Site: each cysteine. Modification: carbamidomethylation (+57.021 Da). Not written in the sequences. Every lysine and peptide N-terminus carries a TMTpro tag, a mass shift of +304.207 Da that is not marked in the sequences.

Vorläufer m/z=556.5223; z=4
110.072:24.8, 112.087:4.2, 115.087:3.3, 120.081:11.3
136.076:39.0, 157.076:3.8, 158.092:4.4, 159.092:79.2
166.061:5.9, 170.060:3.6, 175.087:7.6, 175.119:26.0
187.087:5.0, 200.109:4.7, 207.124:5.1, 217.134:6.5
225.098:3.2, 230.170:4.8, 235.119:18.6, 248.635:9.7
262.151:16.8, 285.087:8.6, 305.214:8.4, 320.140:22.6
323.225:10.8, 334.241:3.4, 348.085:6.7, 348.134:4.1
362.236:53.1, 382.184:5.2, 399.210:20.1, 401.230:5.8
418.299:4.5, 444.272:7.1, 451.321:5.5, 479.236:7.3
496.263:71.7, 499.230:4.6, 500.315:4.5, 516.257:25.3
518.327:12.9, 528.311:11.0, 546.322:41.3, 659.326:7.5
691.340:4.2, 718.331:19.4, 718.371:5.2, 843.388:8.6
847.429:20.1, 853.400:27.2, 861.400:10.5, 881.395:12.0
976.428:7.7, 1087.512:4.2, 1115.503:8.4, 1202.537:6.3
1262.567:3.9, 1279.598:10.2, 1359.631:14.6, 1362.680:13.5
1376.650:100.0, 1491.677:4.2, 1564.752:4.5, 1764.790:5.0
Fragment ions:
175.119	y(1)
262.151	y(2)
399.210	y(3)
200.109	y(3)^2
496.263	y(4)
248.635	y(4)^2
659.326	y(5)
861.400	y(6)
976.428	y(7)
1279.598	y(9)
1376.650	y(10)
1491.677	y(11)
1764.790	y(13)
362.236	b(1)
546.322	b(3)
847.429	b(5)
1362.680	b(9)
1564.752	b(10)
158.092	y(1)-NH3
382.184	y(3)-NH3
479.236	y(4)-NH3
843.388	y(6)-H2O
1115.503	y(8)-NH3
1262.567	y(9)-NH3
1359.631	y(10)-NH3
528.311	b(3)-H2O
334.241	a(1)
518.327	a(3)
207.124	internal-PH-CO
225.098	internal-HS
235.119	internal-PH
401.230	internal-PFR
516.257	internal-DPFR
718.331	internal-PFRDW[+15.9949]
881.395	internal-PFRDW[+15.9949]Y
110.072	imm. H
112.087	imm. R-NH3
120.081	imm. F
136.076	imm. Y
159.092	imm. W
305.214	intact tag
Peptide matches:
1. GPSWDPFRDW[+15.9949]YPHSR - 90%
Theoretical neutral mass: 2222.0618 Da
Explained intensity: 82%
From protein: Heat shock protein beta-1 (HSPB1, P04792)

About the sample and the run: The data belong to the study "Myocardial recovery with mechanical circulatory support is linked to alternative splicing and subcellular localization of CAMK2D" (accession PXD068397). The material is from Homo sapiens. Digestion of the proteins employed trypsin. Note that the instrument was Q Exactive HF-X. Fragments with a clear isotope pattern were recalculated as singly charged ions.